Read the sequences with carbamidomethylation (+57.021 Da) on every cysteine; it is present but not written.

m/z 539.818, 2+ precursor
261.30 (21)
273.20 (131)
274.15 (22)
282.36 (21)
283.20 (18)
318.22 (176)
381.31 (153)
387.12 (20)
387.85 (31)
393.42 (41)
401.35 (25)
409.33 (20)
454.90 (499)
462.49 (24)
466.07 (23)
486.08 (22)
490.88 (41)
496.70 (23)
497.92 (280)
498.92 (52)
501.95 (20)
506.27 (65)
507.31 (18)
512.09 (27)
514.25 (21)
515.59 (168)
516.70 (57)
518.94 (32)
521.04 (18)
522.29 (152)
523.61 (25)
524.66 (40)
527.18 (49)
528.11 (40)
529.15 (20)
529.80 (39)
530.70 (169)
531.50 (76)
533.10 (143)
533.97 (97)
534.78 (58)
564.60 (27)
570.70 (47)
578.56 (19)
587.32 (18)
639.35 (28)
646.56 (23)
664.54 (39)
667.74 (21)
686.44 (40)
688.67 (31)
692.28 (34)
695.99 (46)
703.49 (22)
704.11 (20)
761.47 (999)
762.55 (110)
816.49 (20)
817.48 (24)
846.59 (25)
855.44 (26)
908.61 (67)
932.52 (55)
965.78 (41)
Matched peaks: b3 at 318.22, y7(2+) at 381.31, y3 at 393.42, y8(2+) at 454.90, y4 at 506.27, y4 13C at 507.31, parent-H2O(2+) at 530.70, y6 at 664.54, b7 at 686.44, y7 at 761.47, y7 13C at 762.55, y8 at 908.61, b9 at 932.52
Peptide: LGFPSAIFVK, near certain
PTMs: none | Cleavages seen: 6 of 9 | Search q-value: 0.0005 | Measured neutral mass: 1077.621 Da | Order taken from the database: L1-G2, S5-A6, F8-V9

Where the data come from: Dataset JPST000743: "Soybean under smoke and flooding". Conditions of this sample: organism: Glycine max. Peptides were generated by digestion with trypsin. Measured on LTQ Orbitrap. MS2 resolution: low (0.5 m/z tolerance).